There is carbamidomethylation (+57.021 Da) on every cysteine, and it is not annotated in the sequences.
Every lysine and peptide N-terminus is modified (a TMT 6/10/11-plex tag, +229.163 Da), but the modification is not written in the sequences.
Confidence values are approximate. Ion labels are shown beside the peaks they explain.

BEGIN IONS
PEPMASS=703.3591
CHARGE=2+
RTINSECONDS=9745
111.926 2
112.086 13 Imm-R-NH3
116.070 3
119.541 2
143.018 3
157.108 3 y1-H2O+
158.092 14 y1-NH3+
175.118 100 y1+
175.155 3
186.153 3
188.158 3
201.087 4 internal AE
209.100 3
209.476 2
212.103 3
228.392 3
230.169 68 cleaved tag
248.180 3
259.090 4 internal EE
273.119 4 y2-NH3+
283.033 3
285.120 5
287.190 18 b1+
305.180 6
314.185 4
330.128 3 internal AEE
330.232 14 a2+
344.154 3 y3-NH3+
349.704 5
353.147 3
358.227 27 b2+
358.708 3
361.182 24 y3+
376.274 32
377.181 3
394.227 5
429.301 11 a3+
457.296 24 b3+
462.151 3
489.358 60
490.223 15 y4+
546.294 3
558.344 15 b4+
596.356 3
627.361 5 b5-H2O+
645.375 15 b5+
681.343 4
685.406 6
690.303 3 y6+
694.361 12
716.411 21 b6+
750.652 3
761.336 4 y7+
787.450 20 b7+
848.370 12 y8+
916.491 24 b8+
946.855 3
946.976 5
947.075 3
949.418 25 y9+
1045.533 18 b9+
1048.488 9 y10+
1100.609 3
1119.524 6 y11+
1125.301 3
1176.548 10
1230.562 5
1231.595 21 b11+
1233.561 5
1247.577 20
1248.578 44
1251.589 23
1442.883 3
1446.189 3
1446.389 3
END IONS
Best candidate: GAVTSAAEEADR
Estimated confidence: 0.99
Modifications: only the fixed ones
Chemical formula: C54[13C]4H97N16[15N]O23
Calculated monoisotopic mass: 1404.7048 Da
Cleavages seen: 10 of 11
Neutral mass: 1404.704 Da

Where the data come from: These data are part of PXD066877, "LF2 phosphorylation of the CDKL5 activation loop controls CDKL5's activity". Species sampled: Chlamydomonas reinhardtii. Recorded for this sample: method: TMT 6-plex, Q Exactive Plus. Digestion was done with trypsin. The peptide ions were fragmented by HCD.